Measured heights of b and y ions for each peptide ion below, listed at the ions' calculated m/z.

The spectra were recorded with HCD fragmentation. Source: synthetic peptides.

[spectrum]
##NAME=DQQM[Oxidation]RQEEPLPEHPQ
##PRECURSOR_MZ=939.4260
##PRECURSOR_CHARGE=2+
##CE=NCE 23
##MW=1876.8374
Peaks
1271.57 [25] (b(10)),
1061.43 [21] (b(8)),
946.46 [10] (y(8)),
932.39 [13] (b(7)),
881.91 [80] (y(14) 2+),
866.39 [12] (b(14) 2+),
817.86 [100] (b(13) 2+),
817.42 [26] (y(7)),
753.85 [3] (y(12) 2+),
749.34 [3] (b(12) 2+),
607.28 [52] (y(5)),
381.19 [22] (y(3)),
244.13 [62] (y(2)),
147.08 [2] (y(1))

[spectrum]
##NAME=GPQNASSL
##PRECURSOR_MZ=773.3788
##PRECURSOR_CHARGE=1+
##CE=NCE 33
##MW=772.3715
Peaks
642.28 [18] (b(7)),
555.25 [33] (b(6)),
468.22 [100] (b(5)),
397.18 [51] (b(4)),
283.14 [32] (b(3)),
155.08 [34] (b(2))

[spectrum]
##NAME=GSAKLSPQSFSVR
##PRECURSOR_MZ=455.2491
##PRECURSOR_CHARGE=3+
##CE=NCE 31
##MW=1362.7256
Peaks
1020.55 [3] (y(9)),
1003.52 [3] (b(10)),
907.46 [4] (y(8)),
856.45 [2] (b(9)),
820.43 [5] (y(7)),
769.42 [4] (b(8)),
723.38 [11] (y(6)),
641.36 [9] (b(7)),
610.34 [3] (y(11) 2+),
595.32 [100] (y(5)),
574.82 [2] (y(10) 2+),
544.31 [63] (b(6)),
508.29 [40] (y(4)),
457.28 [7] (b(5)),
410.72 [5] (y(7) 2+),
385.21 [2] (b(8) 2+),
361.22 [36] (y(3)),
344.19 [8] (b(4)),
321.18 [5] (b(7) 2+),
274.19 [4] (y(2)),
272.66 [2] (b(6) 2+),
254.65 [2] (y(4) 2+),
175.12 [12] (y(1)),
145.06 [11] (b(2))

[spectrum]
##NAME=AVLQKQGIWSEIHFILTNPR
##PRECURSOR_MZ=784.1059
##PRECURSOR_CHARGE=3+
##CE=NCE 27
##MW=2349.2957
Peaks
997.56 [100] (y(8)),
970.03 [100] (y(16) 2+),
905.98 [100] (y(15) 2+),
860.50 [100] (y(7)),
841.95 [100] (y(14) 2+),
745.91 [100] (b(13) 2+),
713.43 [100] (y(6)),
499.28 [100] (y(8) 2+),
171.11 [50] (b(2))

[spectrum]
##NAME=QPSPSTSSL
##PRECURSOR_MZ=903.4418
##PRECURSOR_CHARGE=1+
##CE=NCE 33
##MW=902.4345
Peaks
775.38 [10] (y(8)),
772.35 [31] (b(8)),
685.32 [3] (b(7)),
678.33 [28] (y(7)),
598.28 [3] (b(6)),
591.30 [100] (y(6)),
497.24 [2] (b(5)),
494.25 [4] (y(5)),
410.20 [3] (b(4)),
407.21 [9] (y(4)),
313.15 [17] (b(3)),
306.17 [6] (y(3)),
226.12 [21] (b(2)),
219.13 [19] (y(2)),
132.10 [2] (y(1))

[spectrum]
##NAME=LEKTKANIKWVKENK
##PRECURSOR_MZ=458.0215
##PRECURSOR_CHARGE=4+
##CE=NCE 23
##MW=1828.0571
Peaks
572.66 [50] (y(14) 3+),
529.65 [100] (y(13) 3+),
523.64 [17] (b(13) 3+),
243.13 [17] (b(2))

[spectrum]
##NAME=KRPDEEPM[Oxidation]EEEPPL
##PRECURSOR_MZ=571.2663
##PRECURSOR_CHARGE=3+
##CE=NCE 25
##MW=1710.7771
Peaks
755.37 [3] (b(6)),
742.32 [53] (b(12) 2+),
693.80 [100] (b(11) 2+),
629.27 [10] (b(10) 2+),
564.75 [3] (b(9) 2+),
500.23 [2] (b(8) 2+),
497.28 [1] (b(4)),
326.21 [34] (y(3)),
229.15 [26] (y(2))

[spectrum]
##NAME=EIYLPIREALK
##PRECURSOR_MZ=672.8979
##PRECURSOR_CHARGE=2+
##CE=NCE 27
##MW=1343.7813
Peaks
1198.68 [17] (b(10)),
1102.66 [30] (y(9)),
1085.60 [10] (b(9)),
939.60 [20] (y(8)),
826.51 [100] (y(7)),
608.38 [10] (y(10) 2+),
551.83 [30] (y(9) 2+),
519.28 [7] (b(4)),
470.30 [10] (y(8) 2+),
413.76 [10] (y(7) 2+),
406.20 [40] (b(3)),
331.23 [3] (y(3)),
260.20 [7] (y(2)),
243.13 [23] (b(2)),
147.11 [17] (y(1))

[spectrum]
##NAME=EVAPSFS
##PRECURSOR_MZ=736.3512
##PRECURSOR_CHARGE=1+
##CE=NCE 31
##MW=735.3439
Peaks
508.24 [23] (y(5)),
437.20 [100] (y(4)),
340.15 [10] (y(3)),
300.16 [6] (b(3)),
253.12 [28] (y(2)),
229.12 [11] (b(2))